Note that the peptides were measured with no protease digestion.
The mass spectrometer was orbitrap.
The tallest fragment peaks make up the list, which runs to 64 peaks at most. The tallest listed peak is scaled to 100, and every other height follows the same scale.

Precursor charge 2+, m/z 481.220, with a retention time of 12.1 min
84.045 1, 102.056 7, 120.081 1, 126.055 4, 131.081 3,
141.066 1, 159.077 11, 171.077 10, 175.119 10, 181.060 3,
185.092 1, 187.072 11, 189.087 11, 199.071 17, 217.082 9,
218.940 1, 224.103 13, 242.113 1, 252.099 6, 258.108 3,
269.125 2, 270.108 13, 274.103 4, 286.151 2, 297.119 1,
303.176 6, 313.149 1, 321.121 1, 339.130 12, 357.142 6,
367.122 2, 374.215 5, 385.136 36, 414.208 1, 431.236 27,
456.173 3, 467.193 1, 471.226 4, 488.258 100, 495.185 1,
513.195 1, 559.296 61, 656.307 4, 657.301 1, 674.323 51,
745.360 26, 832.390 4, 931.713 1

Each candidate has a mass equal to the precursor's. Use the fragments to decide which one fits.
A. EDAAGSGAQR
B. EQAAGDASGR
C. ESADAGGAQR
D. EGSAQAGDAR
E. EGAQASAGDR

Option C: ESADAGGAQR.

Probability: 99%
Peak annotations: y1 +R 175.119; y2 +Q 303.176; y3 +A 374.215; y4 +G 431.236; y5 +G 488.258; y6 +A 559.296; y7 +D 674.323; y8 +A 745.360; y9 +S 832.390; b2 +ES 217.082; y2-NH3 286.151; y4-NH3 414.208; y7-H2O 656.307; y7-NH3 657.301; b2-H2O 199.071; b3-H2O 270.108; b4-H2O 385.136; b5-H2O 456.173; b6-H2O 513.195; a1 102.056; a2 189.087; int. SA-CO 131.081; int. SA-H2O 141.066; int. SA 159.077; int. AD 187.072; int. ADA 258.108; int. SAD 274.103; Imm-E-H2O 84.045